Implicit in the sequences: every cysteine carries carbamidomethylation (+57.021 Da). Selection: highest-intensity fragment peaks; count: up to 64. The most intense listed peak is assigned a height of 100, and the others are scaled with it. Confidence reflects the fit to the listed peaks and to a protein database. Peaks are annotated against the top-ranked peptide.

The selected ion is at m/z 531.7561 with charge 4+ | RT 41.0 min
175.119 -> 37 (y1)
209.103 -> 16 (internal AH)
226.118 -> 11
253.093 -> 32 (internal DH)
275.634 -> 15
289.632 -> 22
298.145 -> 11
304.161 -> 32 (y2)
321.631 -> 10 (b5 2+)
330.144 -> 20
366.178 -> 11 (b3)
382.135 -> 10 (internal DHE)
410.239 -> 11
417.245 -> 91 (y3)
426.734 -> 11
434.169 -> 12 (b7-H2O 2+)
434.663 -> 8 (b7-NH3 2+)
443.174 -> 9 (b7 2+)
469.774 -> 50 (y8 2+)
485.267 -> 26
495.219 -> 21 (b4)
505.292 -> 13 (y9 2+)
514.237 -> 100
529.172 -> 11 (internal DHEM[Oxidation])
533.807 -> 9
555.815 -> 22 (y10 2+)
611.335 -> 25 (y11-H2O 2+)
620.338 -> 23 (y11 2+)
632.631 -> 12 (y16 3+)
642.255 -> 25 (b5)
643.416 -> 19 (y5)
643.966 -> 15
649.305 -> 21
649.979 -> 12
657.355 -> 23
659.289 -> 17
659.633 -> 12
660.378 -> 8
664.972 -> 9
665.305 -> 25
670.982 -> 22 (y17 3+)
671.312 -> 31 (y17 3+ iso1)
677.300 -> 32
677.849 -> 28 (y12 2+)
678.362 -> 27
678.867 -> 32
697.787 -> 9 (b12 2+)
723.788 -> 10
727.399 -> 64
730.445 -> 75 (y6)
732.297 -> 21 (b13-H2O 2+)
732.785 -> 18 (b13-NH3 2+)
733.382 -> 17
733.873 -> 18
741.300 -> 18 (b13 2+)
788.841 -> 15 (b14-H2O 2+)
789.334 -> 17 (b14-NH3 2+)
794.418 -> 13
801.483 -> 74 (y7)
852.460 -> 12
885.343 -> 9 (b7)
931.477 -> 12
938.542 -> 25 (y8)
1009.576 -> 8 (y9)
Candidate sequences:
1) IDHEM[Oxidation]QDETAHASLLIER [0.99]
Monoisotopic mass: 2122.9953 Da; Error: -0.0 ppm; Matched intensity: 58%; Bond coverage: 16 of 17; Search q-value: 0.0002; Source protein: Bacterial ferritin (bfrA, P24602); Species: Synechocystis sp.; Order not shown by the fragments: none

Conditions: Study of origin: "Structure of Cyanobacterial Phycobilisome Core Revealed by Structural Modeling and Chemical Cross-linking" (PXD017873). Sample from Synechocystis sp. PCC 6803 substr. GT-S. Experimental condition: treatment: BS3 chemical cross-linking. The proteins underwent trypsin digestion. Spectrometer: Q Exactive HF.